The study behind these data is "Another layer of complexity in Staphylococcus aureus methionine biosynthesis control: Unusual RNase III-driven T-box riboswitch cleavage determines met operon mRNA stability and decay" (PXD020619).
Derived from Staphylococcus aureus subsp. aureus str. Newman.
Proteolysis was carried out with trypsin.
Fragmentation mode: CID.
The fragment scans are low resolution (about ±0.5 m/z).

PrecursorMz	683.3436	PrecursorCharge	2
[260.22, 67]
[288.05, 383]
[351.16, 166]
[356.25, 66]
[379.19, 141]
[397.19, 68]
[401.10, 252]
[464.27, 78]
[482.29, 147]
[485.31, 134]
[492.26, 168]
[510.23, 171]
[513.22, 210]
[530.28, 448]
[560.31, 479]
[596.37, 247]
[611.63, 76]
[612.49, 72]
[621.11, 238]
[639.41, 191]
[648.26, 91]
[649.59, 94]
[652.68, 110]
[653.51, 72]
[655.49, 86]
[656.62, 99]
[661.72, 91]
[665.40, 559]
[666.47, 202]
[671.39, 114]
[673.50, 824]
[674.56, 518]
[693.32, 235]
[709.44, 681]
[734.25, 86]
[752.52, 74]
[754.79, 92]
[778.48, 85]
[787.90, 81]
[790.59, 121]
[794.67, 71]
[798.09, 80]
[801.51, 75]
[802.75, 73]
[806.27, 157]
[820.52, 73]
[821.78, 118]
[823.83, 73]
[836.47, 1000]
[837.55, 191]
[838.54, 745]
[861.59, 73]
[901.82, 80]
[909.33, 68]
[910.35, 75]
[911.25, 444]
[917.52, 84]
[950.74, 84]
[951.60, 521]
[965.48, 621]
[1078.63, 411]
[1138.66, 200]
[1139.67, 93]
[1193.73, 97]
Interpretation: (+26.02)-FNLEYINNNAK - moderate
Measured neutral mass: 1364.673 Da
Annotated peaks: a2 (260.22) | b2 (288.05) | b3 (401.10) | b4-NH3 (513.22) | b4 (530.28) | y5 (560.31) | y6 (673.50) | b5 (693.32) | a6 (778.48) | y7 (836.47) | y7 isotope (837.55) | y8 (965.48) | y9 (1078.63)